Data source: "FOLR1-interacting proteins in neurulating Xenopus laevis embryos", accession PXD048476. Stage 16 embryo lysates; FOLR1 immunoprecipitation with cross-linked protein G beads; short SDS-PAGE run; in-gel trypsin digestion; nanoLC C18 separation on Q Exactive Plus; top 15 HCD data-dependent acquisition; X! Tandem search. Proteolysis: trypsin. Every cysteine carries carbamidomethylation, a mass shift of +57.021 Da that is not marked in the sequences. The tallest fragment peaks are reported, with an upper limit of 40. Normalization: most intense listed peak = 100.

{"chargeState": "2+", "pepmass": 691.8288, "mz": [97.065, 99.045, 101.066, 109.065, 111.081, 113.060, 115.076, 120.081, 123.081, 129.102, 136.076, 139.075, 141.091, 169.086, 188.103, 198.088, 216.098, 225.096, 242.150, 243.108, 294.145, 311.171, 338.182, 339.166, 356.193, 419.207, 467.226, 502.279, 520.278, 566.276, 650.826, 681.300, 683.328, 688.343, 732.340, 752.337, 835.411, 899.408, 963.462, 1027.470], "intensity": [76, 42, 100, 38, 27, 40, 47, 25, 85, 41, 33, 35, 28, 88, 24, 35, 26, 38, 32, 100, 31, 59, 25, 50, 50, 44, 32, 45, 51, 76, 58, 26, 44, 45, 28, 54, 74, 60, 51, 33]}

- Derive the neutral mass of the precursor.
  The expression (m/z − 1.00728) × 2 evaluates to 1381.643 Da.

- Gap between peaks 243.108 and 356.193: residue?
  It works out to 113.085, which fits leucine or isoleucine (L/I) (residue mass 113.084).

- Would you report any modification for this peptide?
  Yes, the peptide is modified: oxidation on M10.

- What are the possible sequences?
  QNIQFADFPM[+15.9949]R [firm]

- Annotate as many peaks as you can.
  120.081 -> F immonium, 225.096 -> b(2)-H2O, 243.108 -> b(2), 338.182 -> b(3)-H2O, 339.166 -> b(3)-NH3, 356.193 -> b(3), 419.207 -> y(3), 467.226 -> b(4)-NH3, 502.279 -> y(4)-CH4SO, 566.276 -> y(4), 681.300 -> y(5), 688.343 -> y(6)-CH4SO, 752.337 -> y(6), 835.411 -> y(7)-CH4SO, 899.408 -> y(7), 963.462 -> y(8)-CH4SO, 1027.470 -> y(8)